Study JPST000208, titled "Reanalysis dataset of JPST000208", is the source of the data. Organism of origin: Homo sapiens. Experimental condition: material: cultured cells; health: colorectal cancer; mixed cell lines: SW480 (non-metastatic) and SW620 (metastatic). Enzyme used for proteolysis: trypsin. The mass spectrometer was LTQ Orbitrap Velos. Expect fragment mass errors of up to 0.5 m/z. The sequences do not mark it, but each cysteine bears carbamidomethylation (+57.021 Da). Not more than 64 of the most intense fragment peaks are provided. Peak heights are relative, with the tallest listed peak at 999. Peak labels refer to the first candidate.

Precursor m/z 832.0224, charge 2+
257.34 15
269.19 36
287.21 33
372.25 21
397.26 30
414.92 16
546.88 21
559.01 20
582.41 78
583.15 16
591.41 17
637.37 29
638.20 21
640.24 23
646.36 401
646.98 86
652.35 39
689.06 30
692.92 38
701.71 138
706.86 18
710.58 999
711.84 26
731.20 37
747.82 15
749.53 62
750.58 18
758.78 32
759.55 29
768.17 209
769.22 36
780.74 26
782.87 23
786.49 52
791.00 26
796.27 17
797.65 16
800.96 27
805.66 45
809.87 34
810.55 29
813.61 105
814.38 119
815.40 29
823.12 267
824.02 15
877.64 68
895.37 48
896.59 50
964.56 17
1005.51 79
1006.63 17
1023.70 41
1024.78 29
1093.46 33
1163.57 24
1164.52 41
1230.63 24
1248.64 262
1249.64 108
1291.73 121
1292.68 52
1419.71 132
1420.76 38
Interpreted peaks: y3 372.25, y9 895.37, y10 1023.70, y12 1248.64, b7 640.24, b13 1163.57, b14 1291.73, b14 2+ 646.36, b15 1419.71, b15 2+ 710.58, y10-H2O 1005.51, y12-H2O 1230.63, b5-H2O 397.26, b8 or y15 2+ 768.17, prec-H2O 2+ 823.12, y10 M+1 1024.78, y12 M+1 1249.64, b14 M+1 1292.68, b15 M+1 1420.76
Suggested sequence: AGGTKPKKPVGAAKKPK 0.99
Modified residues: none; Monoisotopic mass: 1662.0305 Da; Precursor error: -0.1 ppm; Matched intensity: 63%; Bonds covered: 6 of 16; Taxon: Homo sapiens